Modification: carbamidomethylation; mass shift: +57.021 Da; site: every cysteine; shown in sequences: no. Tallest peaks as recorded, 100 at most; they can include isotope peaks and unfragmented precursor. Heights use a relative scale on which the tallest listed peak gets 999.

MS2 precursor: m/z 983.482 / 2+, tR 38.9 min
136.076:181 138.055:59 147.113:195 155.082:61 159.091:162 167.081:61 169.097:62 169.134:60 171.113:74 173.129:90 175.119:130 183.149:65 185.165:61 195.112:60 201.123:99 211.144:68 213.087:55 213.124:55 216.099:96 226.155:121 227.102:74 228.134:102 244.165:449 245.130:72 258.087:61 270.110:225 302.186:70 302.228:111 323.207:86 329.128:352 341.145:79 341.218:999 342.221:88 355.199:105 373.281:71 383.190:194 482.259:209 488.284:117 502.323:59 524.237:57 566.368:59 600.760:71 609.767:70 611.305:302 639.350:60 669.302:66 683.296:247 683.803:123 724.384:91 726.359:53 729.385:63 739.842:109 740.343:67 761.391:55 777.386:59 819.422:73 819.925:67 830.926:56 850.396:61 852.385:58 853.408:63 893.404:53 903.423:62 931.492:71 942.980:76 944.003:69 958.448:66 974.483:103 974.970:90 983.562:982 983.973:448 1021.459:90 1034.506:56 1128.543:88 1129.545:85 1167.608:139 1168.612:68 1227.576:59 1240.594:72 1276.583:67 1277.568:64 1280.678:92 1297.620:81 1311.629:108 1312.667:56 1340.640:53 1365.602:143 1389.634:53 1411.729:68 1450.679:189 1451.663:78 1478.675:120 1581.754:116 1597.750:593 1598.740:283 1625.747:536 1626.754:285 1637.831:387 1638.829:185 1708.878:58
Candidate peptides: not identified
Neutral mass: 1964.949 Da

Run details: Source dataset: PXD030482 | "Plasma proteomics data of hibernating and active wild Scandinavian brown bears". The sample originates from Ursus arctos arctos. The sample: material: blood plasma (EDTA); extract: 50K MWCO filter permeate. Digestion was done with trypsin. Instrument used: Q Exactive HF. Fragmentation used: HCD.